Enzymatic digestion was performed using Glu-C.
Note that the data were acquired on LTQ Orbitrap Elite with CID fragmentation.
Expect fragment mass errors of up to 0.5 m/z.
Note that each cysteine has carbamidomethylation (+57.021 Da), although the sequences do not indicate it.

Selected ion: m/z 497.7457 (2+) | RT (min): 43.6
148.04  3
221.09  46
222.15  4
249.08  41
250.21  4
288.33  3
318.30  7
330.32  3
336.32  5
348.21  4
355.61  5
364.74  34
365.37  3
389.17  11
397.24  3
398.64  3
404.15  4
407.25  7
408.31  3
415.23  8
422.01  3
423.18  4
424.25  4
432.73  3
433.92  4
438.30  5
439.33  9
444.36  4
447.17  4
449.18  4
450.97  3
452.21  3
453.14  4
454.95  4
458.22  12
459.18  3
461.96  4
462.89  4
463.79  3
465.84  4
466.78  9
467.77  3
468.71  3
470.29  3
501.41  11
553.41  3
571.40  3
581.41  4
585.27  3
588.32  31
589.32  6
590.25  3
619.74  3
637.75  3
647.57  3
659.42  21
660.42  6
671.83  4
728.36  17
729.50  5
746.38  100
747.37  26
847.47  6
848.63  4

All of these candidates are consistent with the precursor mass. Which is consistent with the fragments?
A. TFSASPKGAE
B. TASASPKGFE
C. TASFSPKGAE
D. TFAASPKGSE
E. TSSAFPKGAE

A, i.e. TFSASPKGAE.

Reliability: very strong, 99%
Peaks accounted for:
746.38,y8
221.09,a2
249.08,b2
364.74,y8-18^2
588.32,y6
747.37,y8 isotope
659.42,y7
728.36,y8-18
501.41,y5
389.17,b4-18
407.25,b4
847.47,b9
589.32,y6 isotope
660.42,y7 isotope
336.32,b3
729.50,y8-18 isotope
848.63,b9 isotope
148.04,y1